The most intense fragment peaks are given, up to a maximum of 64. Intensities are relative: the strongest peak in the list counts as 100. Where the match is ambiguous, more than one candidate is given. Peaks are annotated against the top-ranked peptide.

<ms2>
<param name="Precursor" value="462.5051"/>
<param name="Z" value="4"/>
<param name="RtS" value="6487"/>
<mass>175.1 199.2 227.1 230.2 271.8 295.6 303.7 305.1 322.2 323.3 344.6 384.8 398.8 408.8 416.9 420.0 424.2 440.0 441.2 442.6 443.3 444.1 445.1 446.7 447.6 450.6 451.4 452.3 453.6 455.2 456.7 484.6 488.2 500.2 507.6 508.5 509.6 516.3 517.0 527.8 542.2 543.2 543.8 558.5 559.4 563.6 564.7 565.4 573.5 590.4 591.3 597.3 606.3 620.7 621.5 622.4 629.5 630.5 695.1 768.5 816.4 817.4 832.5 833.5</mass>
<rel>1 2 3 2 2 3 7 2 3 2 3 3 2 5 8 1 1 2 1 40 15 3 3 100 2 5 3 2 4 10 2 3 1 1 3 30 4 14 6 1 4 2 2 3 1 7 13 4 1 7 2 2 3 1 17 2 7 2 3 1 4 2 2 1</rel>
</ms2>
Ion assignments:
ion	m/z
y2 +FR	322.2
y4 +MH	590.4
y6 +PE	816.4
y6^2	408.8
b2^2 +(tmtpro)-FK(tmtpro)	442.6
b3^2 +M(ox)	516.3
b4^2 +P	564.7
b5^2 +E	629.5
b6^2 +M	695.1
y4 M+1	591.3
y6 M+1	817.4
Proposed sequence: (tmtpro)-FK(tmtpro)M(ox)PEMHFR [fairly confident] or (tmtpro)-FK(tmtpro)MPEM(ox)HFR [doubtful]
Elemental formula: C72[13C]14H133N17[15N]4O19S2 | Calculated monoisotopic mass: 1845.9879 Da | Share of listed intensity explained: 25% | Cleavages seen: 6 of 8 | Source protein: Neuroblast differentiation-associated protein AHNAK (AHNAK, Q09666) | Residues: 1055-1063 | Taxon: Homo sapiens | Precursor neutral mass: 1845.991 Da

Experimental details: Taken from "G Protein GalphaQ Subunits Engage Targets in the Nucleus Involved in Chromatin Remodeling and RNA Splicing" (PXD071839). organism=Homo sapiens. Sample conditions: strain: HEK293A; material: cells; extract: streptavidin pulldown of biotinylated proteins; multiplexed conditions: Galphaq(Q209L)-TurboID, Galphaq(wild type)-TurboID, TurboID-CaaX control. The enzyme used for digestion was trypsin. MS2 spectra: CID, acquired on Orbitrap Fusion. Expect fragment mass errors of up to 0.5 m/z.